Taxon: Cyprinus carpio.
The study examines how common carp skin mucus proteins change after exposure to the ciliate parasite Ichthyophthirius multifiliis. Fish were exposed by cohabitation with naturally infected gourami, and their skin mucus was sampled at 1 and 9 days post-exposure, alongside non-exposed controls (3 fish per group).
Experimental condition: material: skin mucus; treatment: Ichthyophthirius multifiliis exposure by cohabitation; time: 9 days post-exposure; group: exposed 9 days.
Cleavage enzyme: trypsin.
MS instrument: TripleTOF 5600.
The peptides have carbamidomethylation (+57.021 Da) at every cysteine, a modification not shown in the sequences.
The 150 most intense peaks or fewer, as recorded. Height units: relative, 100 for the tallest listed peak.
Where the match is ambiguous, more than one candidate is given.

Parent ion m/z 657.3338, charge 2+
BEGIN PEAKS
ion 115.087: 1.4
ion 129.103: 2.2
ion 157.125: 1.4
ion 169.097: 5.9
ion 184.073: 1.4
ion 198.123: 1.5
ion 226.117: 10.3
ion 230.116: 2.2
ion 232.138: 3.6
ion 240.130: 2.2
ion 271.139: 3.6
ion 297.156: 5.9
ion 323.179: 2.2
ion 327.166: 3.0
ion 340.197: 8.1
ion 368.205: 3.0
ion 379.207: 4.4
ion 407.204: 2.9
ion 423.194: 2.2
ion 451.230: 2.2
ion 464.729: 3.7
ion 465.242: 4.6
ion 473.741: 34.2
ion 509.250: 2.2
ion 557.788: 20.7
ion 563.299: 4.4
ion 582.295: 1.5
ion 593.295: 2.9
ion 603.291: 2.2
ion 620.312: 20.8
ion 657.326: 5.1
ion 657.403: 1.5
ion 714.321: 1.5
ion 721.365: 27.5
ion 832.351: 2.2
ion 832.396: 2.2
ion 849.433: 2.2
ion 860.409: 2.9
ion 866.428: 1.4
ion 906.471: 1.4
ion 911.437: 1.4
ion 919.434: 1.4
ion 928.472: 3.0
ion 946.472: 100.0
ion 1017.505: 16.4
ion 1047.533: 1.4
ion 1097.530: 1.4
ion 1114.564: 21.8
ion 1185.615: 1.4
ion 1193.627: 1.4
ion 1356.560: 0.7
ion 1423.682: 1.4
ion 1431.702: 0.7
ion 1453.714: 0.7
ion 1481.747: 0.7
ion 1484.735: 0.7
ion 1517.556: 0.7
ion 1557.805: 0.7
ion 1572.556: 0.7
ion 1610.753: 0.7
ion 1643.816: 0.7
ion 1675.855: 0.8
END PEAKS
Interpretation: AGAPAPQTGPSFGR (prob. 99%)
Modified residues: none; Formula: C57H88N18O18; Monoisotopic mass: 1312.6524 Da; Precursor mass error: +0.5 ppm; Matched intensity: 82%; Backbone bonds with an ion: 10 of 13; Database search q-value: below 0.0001; Measured neutral mass: 1312.653 Da; Order taken from the database: A1-G2, P10-S11, G13-R14
Marked peaks: internal AP at 169.10; internal PQ-28 at 198.12; internal PQ at 226.12; internal QT at 230.12; y2 at 232.14; b4 at 297.16; internal PQT at 327.17; y3 at 379.21; y9-18^2 at 464.73; b6 at 465.24; y9^2 at 473.74; y10^2 at 509.25; y11^2 at 557.79; y5 at 563.30; b7 at 593.30; y6-17 at 603.29; y6 at 620.31; y7 at 721.37; y8-17 at 832.40; y8 at 849.43; y9-18 at 928.47; y9 at 946.47; y10 at 1017.51; y11-17 at 1097.53; y11 at 1114.56; y12 at 1185.62